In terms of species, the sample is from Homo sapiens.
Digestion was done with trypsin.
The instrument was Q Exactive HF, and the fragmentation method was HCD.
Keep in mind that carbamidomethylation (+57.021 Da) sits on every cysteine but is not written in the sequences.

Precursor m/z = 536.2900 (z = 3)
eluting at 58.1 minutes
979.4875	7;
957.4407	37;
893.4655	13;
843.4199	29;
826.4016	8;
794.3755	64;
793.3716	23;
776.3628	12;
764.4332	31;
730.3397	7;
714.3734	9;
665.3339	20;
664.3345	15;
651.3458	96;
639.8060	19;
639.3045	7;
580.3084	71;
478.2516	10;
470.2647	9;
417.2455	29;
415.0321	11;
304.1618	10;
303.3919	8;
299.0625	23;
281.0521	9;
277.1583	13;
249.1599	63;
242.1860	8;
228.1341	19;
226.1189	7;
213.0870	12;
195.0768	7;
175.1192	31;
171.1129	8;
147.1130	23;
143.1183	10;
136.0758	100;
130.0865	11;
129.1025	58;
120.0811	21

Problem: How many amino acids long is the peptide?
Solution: Residues: 13.

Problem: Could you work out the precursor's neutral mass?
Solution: The value is 1605.848 Da, the product of (m/z − 1.00728) and 3.

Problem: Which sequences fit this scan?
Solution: IKQSEQELAYLER
Estimated confidence: 99%

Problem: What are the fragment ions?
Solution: 136.0758 [imm Y], 175.1192 [y1], 242.1860 [b2], 304.1618 [y2], 417.2455 [y3], 580.3084 [y4], 651.3458 [y5], 714.3734 [b6], 764.4332 [y6], 826.4016 [b7-NH3], 843.4199 [b7], 893.4655 [y7]